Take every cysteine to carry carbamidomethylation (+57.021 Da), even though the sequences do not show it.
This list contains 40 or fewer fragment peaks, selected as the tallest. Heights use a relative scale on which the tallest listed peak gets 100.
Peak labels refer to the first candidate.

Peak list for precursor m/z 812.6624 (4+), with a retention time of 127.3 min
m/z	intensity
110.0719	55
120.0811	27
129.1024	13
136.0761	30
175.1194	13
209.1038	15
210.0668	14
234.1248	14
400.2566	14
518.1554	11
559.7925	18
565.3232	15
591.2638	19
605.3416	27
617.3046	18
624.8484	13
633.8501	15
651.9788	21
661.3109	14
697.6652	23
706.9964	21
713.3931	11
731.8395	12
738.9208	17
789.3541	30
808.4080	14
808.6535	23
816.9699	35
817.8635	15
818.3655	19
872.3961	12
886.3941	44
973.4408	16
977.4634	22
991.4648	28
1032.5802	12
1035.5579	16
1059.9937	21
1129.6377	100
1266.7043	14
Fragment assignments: 175.1194 = y1+ +R, 605.3416 = y5+, 1032.5802 = y9+, 1129.6377 = y10+ +P, 565.3232 = y10++, 1266.7043 = y11+ +H, 633.8501 = y11++, 738.9208 = y13++ +PL, 559.7925 = b9++, 617.3046 = b10++ +D, 731.8395 = b12++ +ND, 789.3541 = b13++ +D, 817.8635 = b14++ +G, 886.3941 = b15++ +H, 591.2638 = b15+++, 991.4648 = b17++ +PL, 661.3109 = b17+++, 1059.9937 = b18++ +H, 706.9964 = b18+++, 624.8484 = y11-H2O++, 808.4080 = p-NH3++++, 110.0719 = imm. H, 120.0811 = imm. F, 136.0761 = imm. Y, 808.6535 = p-NH3++++ 13C, 818.3655 = b14++ 13C
First choice: RRFPFIGEDDNDDGHPLHPSLNIPYGIR
Estimated probability: 0.90
PTMs: none | Formula: C145H215N43O43 | Calculated mass: 3246.5959 Da | Precursor mass error: +7.6 ppm | Bond coverage: 11 of 27 | Measured neutral mass: 3246.620 Da

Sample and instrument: The origin of the sample is Homo sapiens. Experimental condition: material: stimulated saliva; extract: LysC and trypsin digest; method: nano-LC C18 reversed phase, Q Exactive HF, top12 DDA HCD. The digest was prepared with trypsin. The experiment used HCD for fragmentation.